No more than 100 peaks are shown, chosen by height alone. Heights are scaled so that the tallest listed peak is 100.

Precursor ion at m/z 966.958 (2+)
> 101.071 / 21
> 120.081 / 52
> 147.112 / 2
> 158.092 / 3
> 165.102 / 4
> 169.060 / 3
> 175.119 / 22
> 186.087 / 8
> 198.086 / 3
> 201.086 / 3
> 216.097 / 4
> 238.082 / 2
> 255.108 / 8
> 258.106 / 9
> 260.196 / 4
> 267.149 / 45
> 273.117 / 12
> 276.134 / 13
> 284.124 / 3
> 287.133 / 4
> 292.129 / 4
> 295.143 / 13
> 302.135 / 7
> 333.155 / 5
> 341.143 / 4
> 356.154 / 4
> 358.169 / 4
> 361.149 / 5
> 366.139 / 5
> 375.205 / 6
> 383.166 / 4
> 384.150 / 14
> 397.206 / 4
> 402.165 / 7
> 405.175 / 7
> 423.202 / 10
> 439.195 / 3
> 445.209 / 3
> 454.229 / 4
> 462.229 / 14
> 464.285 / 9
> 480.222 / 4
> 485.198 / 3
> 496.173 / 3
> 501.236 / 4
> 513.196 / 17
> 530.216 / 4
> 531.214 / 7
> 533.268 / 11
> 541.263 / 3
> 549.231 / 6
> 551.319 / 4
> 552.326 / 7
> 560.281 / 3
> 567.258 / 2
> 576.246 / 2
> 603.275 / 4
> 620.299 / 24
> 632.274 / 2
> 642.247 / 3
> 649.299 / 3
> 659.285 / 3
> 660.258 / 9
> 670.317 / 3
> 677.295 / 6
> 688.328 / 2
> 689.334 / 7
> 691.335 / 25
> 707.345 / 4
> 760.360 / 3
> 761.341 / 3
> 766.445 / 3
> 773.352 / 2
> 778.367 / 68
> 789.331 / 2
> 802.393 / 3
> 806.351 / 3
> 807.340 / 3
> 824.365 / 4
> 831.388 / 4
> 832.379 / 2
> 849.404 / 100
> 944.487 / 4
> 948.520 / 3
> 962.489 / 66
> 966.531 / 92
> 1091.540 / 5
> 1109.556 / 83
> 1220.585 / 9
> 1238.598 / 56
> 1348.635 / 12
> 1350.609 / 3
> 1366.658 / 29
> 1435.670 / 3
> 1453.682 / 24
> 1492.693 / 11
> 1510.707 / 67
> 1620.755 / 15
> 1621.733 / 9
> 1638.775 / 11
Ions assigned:
ion	m/z
y1	175.119
y4	462.229
y5	533.268
y6	620.299
y7	691.335
y8	778.367
y9	849.404
y10	962.489
y11	1109.556
y12	1238.598
y13	1366.658
y14	1453.682
y15	1510.707
y16	1638.775
b2	295.143
b3	423.202
b4	480.222
b5	567.258
y1-NH3	158.092
y2-NH3	287.133
y3-NH3	358.169
y6-NH3	603.275
y8-H2O	760.360
y8-NH3	761.341
y9-H2O	831.388
y9-NH3	832.379
y11-H2O	1091.540
y12-H2O	1220.585
y13-H2O	1348.635
y14-H2O	1435.670
y15-H2O	1492.693
y16-H2O	1620.755
y16-NH3	1621.733
b7-H2O	806.351
a2	267.149
internal QG	186.087
internal SQ-H2O	198.086
internal AE	201.086
internal SQ	216.097
internal QGS-H2O	255.108
internal QE	258.106
internal QGS	273.117
internal FQ	276.134
internal FQG	333.155
internal QEF	405.175
imm Q	101.071
imm F	120.081
Peptide matches: {"FFQGSQEFLASASASAER": 0.99}
Elemental formula: C85H125N23O29 | Matched intensity: 74% | Bonds covered: 14 of 17

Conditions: Digestion protease: trypsin. Measurements were performed with Orbitrap Fusion Lumos as the instrument.